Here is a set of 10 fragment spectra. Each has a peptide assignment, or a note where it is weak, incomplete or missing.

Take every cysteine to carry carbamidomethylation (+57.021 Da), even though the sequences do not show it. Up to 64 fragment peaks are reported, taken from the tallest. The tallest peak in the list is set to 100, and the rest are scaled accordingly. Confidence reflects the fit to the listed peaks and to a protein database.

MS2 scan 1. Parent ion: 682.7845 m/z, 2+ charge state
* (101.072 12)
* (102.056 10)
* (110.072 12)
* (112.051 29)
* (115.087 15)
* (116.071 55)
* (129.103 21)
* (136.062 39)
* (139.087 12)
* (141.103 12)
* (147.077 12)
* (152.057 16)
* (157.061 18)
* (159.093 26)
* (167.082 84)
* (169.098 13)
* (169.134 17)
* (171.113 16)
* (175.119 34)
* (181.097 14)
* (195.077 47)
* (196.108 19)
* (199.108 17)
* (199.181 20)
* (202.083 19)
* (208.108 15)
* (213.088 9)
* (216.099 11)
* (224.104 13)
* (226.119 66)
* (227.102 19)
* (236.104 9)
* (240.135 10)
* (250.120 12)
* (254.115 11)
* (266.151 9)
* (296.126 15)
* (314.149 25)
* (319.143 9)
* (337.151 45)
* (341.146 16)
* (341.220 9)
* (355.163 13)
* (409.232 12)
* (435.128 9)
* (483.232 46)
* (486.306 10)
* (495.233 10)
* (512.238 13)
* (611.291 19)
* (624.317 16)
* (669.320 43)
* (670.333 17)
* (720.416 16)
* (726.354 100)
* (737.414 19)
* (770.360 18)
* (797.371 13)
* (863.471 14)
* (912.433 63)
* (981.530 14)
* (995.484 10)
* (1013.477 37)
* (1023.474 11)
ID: SS(ph)PTWGGRPDQP, 0.85 / S(ph)SPTWGGRPDQP, 0.15
Protein: Trehalose phosphate synthase (NCU00793, Q7SFT8)
Organism: Neurospora crassa
Annotated peaks (best match):
116.07  y1
726.35  y7
912.43  y8
1013.48  y9
226.12  y2-H2O
227.10  y2-NH3
341.15  y3-H2O
995.48  y9-H2O
157.06  b2-H3PO4
254.12  b3-H3PO4
355.16  b4-H3PO4
435.13  b4-H2O
1023.47  b10-H3PO4
512.24  b10-H3PO4++
101.07  imm. Q
159.09  imm. W

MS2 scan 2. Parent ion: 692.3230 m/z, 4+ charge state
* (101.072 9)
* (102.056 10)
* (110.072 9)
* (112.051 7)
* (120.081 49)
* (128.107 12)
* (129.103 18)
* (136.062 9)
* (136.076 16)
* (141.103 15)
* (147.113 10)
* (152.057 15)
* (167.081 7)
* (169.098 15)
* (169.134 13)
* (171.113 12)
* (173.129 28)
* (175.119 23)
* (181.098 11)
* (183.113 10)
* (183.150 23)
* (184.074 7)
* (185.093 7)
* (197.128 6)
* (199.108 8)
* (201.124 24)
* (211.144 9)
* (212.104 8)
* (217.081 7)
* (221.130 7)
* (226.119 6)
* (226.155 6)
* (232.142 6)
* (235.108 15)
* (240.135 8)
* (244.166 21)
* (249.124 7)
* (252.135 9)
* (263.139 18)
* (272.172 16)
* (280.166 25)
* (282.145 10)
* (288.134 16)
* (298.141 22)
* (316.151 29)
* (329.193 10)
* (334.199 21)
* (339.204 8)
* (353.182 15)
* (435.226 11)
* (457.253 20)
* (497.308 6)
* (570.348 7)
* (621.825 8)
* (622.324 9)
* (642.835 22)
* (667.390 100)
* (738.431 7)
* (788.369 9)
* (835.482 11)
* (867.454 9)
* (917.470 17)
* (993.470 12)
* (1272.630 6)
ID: VTDFPTEDDRPS(ph)LPVT(ph)PAPIQGPR with an M+1 precursor, 0.55 / VTDFPT(ph)EDDRPSLPVT(ph)PAPIQGPR with an M+1 precursor, 0.20 / VTDFPT(ph)EDDRPS(ph)LPVTPAPIQGPR with an M+1 precursor, 0.15
Protein: Glycogenin (gnn, V5ILS6)
Organism: Neurospora crassa
Annotated peaks (best match):
175.12  y1
272.17  y2
329.19  y3
457.25  y4
667.39  y6
334.20  y6++
738.43  y7
835.48  y8
201.12  b2
316.15  b3
183.11  b2-H2O
298.14  b3-H2O
173.13  a2
339.20  int PIQ
101.07  imm. Q
102.06  imm. E
120.08  imm. F

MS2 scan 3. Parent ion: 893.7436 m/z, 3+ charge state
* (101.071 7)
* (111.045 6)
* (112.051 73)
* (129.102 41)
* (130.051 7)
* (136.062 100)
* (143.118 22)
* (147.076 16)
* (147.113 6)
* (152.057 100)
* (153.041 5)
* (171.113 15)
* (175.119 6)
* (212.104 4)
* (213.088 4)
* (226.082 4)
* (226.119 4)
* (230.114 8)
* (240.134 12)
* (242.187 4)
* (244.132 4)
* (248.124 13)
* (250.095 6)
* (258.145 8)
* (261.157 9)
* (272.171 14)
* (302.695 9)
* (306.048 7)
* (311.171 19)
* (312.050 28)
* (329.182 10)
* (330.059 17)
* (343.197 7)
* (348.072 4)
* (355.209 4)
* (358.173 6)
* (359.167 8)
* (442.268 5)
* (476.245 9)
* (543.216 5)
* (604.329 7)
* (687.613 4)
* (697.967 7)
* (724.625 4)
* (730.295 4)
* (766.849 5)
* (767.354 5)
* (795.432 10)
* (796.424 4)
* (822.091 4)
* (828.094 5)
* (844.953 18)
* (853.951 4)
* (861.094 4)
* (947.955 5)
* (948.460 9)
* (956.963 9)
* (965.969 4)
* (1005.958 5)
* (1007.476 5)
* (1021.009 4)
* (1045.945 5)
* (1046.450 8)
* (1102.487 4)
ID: AVSALKPTRPSSS(ph)AS(ph)ASSQTQSQNK with an M+1 precursor, 0.20 / AVSALKPTRPSS(ph)SAS(ph)ASSQTQSQNK with an M+1 precursor, 0.10 / AVSALKPTRPS(ph)SSAS(ph)ASSQTQSQNK with an M+1 precursor, 0.10 / AVSALKPT(ph)RPSSSAS(ph)ASSQTQSQNK with an M+1 precursor, 0.10
Annotated peaks (best match):
147.11  y1
261.16  y2
476.25  y4
1007.48  y9
171.11  b2
258.15  b3
329.18  b4
442.27  b5
129.10  y1-H2O
244.13  y2-NH3
230.11  y4-NH3++
240.13  b3-H2O
311.17  b4-H2O
143.12  a2
101.07  imm. Q

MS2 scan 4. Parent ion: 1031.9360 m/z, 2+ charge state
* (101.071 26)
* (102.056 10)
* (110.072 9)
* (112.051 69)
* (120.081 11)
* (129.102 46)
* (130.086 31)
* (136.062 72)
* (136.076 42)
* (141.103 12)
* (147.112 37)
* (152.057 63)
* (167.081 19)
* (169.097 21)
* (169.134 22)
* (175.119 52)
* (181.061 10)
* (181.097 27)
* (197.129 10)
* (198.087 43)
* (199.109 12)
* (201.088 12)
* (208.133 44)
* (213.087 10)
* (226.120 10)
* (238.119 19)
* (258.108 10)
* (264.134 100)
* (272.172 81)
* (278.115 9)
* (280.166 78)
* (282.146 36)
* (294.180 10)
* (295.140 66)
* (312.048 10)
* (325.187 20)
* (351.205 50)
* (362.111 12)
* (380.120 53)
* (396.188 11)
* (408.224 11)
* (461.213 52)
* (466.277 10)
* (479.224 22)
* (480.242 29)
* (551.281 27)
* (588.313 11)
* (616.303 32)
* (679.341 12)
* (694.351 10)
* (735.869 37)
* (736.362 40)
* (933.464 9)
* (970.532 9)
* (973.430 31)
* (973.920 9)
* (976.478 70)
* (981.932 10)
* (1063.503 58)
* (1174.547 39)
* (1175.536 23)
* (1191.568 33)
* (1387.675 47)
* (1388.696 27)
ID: S(ph)QPTT(ph)PVQSPAEQAEGFK with an M+1 precursor, 0.95
Protein: DNAJ domain-containing protein (NCU00170, Q7RXN8)
Organism: Neurospora crassa
Annotated peaks:
147.11  y1
294.18  y2
351.21  y3
480.24  y4
551.28  y5
679.34  y6
976.48  y9
1063.50  y10
1191.57  y11
1387.68  y13
694.35  y13++
129.10  y1-H2O
130.09  y1-NH3
1174.55  y11-NH3
735.87  y14-H3PO4++
198.09  b2-H3PO4
295.14  b3-H3PO4
396.19  b4-H3PO4
258.11  int AEG
325.19  int PVQ
362.11  int PTT(ph)-H2O
380.12  int PTT(ph)
101.07  imm. Q
102.06  imm. E
120.08  imm. F

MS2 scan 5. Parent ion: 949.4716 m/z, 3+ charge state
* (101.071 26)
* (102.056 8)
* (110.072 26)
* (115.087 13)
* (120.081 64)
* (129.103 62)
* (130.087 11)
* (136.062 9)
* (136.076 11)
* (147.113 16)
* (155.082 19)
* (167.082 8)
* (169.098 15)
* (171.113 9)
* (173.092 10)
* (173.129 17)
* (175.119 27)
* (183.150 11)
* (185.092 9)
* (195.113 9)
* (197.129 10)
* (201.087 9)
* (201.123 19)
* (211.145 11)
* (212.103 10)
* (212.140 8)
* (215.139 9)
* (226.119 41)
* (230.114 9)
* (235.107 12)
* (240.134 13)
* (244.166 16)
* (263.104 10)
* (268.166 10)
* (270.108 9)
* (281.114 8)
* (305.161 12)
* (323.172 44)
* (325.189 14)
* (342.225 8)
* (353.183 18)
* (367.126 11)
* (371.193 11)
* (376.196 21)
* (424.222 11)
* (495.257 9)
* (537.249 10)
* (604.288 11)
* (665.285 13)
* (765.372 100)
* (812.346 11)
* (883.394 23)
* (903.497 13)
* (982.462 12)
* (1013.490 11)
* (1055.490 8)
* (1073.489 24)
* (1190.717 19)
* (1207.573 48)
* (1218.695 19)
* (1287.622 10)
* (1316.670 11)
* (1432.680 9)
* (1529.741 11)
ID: GRKPSALAST(ph)PGLPPQPQVAFSSDNSR with an M+1 precursor, 0.40 / GRKPS(ph)ALASTPGLPPQPQVAFSSDNSR with an M+1 precursor, 0.25 / GRKPSALAS(ph)TPGLPPQPQVAFSSDNSR with an M+1 precursor, 0.25
Protein: Glucose-6-phosphate 1-epimerase (NCU02786, V5IRA9)
Organism: Neurospora crassa
Annotated peaks (best match):
175.12  y1
376.20  y3
665.29  y6
812.35  y7
883.39  y8
982.46  y9
1207.57  y11
604.29  y11++
1432.68  y13
1529.74  y14
765.37  y14++
342.23  b3
1316.67  b13
281.11  y5-NH3++
1218.70  b13-H3PO4
268.17  int PGL
323.17  int PPQ
325.19  int PQV
101.07  imm. Q
120.08  imm. F

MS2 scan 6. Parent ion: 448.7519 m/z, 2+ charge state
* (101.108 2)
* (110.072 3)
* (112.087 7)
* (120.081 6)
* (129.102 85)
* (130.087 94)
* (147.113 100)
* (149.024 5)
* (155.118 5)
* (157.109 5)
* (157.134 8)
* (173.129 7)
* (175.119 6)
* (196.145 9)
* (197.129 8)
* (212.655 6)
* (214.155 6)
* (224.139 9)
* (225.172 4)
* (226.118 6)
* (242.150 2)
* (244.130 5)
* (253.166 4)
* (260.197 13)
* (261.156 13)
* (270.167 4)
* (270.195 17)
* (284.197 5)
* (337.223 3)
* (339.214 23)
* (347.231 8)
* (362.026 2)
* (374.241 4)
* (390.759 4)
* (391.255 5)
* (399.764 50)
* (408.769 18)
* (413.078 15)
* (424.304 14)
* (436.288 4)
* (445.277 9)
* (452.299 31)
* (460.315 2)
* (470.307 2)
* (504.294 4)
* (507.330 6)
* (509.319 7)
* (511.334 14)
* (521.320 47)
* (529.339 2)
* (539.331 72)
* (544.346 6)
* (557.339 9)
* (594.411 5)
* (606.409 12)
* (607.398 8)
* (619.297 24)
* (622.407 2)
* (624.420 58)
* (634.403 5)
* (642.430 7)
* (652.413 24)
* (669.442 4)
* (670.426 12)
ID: RIS(ph)LSIK, 0.90 / RLSIS(ph)IK, 0.10
Annotated peaks (best match):
147.11  y1
260.20  y2
347.23  y3
460.32  y4
270.20  b2
129.10  y1-H2O
130.09  y1-NH3
529.34  y5-H3PO4
642.43  y6-H3PO4
253.17  b2-NH3
339.21  b3-H3PO4
452.30  b4-H3PO4
539.33  b5-H3PO4
619.30  b5-H2O
270.17  b5-H3PO4++
652.41  b6-H3PO4
399.76  parent-H3PO4++
101.11  imm. K
112.09  imm. R-NH3

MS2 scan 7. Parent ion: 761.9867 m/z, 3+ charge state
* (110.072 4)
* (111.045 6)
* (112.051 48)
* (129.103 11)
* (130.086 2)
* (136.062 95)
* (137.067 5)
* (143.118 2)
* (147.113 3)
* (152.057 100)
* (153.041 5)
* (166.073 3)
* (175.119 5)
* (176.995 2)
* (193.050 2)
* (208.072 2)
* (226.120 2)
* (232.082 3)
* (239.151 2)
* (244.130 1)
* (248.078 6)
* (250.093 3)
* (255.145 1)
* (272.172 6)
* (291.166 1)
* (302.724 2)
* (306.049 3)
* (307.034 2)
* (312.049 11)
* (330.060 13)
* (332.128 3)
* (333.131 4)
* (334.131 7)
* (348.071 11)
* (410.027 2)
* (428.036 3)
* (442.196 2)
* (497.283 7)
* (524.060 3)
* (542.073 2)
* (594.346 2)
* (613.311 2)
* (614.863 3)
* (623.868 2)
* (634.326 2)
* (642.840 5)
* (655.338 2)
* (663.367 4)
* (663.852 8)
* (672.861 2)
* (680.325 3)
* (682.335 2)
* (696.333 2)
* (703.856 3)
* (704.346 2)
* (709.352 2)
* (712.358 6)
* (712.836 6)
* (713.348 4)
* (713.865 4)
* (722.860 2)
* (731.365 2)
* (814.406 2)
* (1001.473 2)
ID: KDES(ph)PSPAPGRDSNTS(ph)PQPR with an M+1 precursor, 0.35 / KDESPS(ph)PAPGRDSNTS(ph)PQPR with an M+1 precursor, 0.15 / KDES(ph)PSPAPGRDS(ph)NTSPQPR with an M+1 precursor, 0.05 / KDES(ph)PSPAPGRDSNT(ph)SPQPR with an M+1 precursor, 0.05
Annotated peaks (best match):
175.12  y1
272.17  y2
497.28  y4
244.13  b2
255.15  y2-NH3
731.37  y14-H3PO4++
226.12  b2-H2O
442.20  b4-H3PO4

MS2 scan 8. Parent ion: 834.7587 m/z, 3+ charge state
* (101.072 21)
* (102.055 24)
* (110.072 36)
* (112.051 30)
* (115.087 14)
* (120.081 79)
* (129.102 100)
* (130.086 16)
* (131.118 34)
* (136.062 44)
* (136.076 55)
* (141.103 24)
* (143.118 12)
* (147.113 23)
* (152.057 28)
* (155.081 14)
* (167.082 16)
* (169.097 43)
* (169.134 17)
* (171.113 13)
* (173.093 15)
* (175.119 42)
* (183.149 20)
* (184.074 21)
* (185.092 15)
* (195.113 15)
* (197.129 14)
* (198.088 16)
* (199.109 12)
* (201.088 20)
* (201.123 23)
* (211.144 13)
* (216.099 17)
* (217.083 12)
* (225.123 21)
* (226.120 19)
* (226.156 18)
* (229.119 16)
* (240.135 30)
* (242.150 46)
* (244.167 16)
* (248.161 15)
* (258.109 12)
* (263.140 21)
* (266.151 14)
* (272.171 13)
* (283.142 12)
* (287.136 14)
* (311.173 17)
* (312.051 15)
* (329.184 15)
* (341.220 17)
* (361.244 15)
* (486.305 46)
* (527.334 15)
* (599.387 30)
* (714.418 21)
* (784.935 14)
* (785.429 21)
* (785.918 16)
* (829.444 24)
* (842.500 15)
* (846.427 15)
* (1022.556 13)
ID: IQSTSSGATLS(ph)PAVAHAGPVIDITK with an M+1 precursor, 0.50 / IQSTSS(ph)GATLSPAVAHAGPVIDITK with an M+1 precursor, 0.05 / IQSTS(ph)SGATLSPAVAHAGPVIDITK with an M+1 precursor, 0.05 / IQSTSSGAT(ph)LSPAVAHAGPVIDITK with an M+1 precursor, 0.05
Annotated peaks (best match):
147.11  y1
248.16  y2
361.24  y3
842.50  y8
242.15  b2
329.18  b3
129.10  y1-H2O
130.09  y1-NH3
225.12  b2-NH3
311.17  b3-H2O
101.07  imm. Q
110.07  imm. H

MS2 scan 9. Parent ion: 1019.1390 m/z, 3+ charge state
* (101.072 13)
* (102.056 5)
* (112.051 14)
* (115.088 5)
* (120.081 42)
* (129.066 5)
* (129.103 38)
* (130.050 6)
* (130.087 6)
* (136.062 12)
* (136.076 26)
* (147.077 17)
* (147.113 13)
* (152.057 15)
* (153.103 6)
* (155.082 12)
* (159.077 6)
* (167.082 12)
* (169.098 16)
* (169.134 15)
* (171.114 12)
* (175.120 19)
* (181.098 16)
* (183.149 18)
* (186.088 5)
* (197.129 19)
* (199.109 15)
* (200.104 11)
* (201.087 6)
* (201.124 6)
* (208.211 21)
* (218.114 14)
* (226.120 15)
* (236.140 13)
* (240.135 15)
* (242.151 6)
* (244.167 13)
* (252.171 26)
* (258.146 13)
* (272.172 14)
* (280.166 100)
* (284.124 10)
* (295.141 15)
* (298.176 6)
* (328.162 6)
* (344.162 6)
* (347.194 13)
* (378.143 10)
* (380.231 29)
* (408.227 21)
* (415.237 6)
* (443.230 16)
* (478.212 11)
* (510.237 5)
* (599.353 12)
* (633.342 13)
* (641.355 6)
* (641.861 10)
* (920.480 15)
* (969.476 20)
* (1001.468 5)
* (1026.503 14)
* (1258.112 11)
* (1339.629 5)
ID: T(ph)PVYPTYTPPVRPAVTESYDTYEAEK with an M+1 precursor, 0.30 / TPVYPTYT(ph)PPVRPAVTESYDTYEAEK with an M+1 precursor, 0.20
Annotated peaks (best match):
147.11  y1
347.19  y3
1026.50  y18++
378.14  b3
129.10  y1-H2O
130.09  y1-NH3
258.15  y2-H2O
969.48  y17-NH3++
181.10  b2-H3PO4
280.17  b3-H3PO4
443.23  b4-H3PO4
102.06  imm. E
136.08  imm. Y

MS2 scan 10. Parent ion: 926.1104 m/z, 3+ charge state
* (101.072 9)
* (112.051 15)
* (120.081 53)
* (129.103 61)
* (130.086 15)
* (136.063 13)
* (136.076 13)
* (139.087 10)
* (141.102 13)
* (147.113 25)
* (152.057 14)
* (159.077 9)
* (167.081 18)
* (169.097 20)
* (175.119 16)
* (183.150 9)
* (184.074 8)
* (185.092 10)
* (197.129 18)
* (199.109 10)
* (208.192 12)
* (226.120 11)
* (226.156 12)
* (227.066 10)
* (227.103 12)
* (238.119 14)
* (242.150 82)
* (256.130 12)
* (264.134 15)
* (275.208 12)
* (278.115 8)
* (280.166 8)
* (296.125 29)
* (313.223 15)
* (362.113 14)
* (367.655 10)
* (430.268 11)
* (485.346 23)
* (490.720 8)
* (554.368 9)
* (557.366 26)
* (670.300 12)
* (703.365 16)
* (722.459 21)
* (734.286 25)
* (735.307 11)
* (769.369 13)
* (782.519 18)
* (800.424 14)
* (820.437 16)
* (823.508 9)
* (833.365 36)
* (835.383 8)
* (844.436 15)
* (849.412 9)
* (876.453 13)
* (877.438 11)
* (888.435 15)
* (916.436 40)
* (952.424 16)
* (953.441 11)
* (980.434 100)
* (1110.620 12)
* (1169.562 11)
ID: AGLVPAS(ph)ASASNEGEGEEEQPKPLSLK with an M+1 precursor, 0.25 / AGLVPASAS(ph)ASNEGEGEEEQPKPLSLK with an M+1 precursor, 0.15 / AGLVPASASAS(ph)NEGEGEEEQPKPLSLK with an M+1 precursor, 0.15
Annotated peaks (best match):
147.11  y1
557.37  y5
782.52  y7
242.15  b3
129.10  y1-H2O
130.09  y1-NH3
101.07  a2

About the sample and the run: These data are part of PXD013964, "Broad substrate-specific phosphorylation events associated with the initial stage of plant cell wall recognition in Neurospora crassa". Sample origin: Neurospora crassa. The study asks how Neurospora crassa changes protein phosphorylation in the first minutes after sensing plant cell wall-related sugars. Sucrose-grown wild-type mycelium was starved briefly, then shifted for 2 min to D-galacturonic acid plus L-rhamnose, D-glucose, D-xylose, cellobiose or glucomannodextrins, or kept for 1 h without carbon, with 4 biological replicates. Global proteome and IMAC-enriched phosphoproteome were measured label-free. Proteins were subjected to digestion with trypsin. Mass spectrometer used: Q Exactive.